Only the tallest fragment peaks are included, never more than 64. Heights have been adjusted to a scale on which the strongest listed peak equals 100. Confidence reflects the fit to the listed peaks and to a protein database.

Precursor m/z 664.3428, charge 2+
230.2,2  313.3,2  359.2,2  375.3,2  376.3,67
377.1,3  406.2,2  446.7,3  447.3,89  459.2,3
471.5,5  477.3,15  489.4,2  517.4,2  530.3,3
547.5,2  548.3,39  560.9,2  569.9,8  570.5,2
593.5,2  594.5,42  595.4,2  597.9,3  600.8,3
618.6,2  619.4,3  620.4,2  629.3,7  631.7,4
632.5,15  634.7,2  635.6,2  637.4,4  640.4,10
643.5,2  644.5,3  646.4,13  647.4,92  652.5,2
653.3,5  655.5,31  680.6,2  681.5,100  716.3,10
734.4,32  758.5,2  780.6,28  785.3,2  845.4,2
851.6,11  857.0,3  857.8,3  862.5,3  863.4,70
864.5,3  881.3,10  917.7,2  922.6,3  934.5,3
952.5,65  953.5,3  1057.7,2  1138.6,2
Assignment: (ac)-M(ox)TDAAVSFAK(tmt), confident
Mass error: +1.4 ppm
Backbone bonds with an ion: 8 of 9
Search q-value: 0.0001
Protein's organism: Homo sapiens
Measured neutral mass: 1326.671 Da
Matched peaks: 681.5 (y4), 647.4 (b6), 447.3 (y2), 863.4 (b8-18), 376.3 (y1), 952.5 (b9), 594.5 (y3), 548.3 (b5), 734.4 (b7), 655.5 (precursor-18(2+)), 780.6 (y5), 477.3 (b4), 851.6 (y6), 716.3 (b7-18), 881.3 (b8), 569.9 (y9(2+)), 629.3 (b6-18), 922.6 (y7), 530.3 (b5-18), 953.5 (b9 isotope), 934.5 (b9-18), 619.4 (a6), 864.5 (b8-18 isotope), 459.2 (b4-18), 595.4 (y3 isotope), 406.2 (b3)

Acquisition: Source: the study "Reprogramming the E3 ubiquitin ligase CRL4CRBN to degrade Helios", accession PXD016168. Derived from Homo sapiens. The sample: run type: fraction series; strain: Jurkat; material: cells; health: T-cell acute lymphoblastic leukemia cell line; time: 4 hours; tmt channels: vehicle (DMSO) x3, ALV1 1 µM, ALV2 1 µM; fraction: 14. Peptides were produced with trypsin as the protease. Instrument = Orbitrap Fusion Lumos; fragmentation = CID. MS2 resolution: low (0.5 m/z tolerance).